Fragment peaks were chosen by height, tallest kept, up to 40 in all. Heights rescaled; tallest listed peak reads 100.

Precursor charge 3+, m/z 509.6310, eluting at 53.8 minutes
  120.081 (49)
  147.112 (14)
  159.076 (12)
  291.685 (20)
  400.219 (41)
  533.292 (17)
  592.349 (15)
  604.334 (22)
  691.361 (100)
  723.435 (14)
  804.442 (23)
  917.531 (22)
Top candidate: LGTQPIILSASEGLK (confidence 0.99)
Molecular formula: C68H119N17O22
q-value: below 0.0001
Protein: Acyl-CoA dehydrogenase (RAM_05075, A0A9R0NRW4)
Protein positions: 95-109
Protein's organism: Amycolatopsis mediterranei
Explained peaks: 147.112: y1, 533.292: y5, 604.334: y6, 691.361: y7, 804.442: y8, 917.531: y9, 400.219: b4, 723.435: b7, 592.349: b6-H2O, 159.076: internal GT

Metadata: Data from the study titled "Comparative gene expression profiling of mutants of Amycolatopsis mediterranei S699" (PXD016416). Sample: Amycolatopsis mediterranei S699. Experimental condition: material: cells. The protease here was trypsin. Acquired on Q Exactive.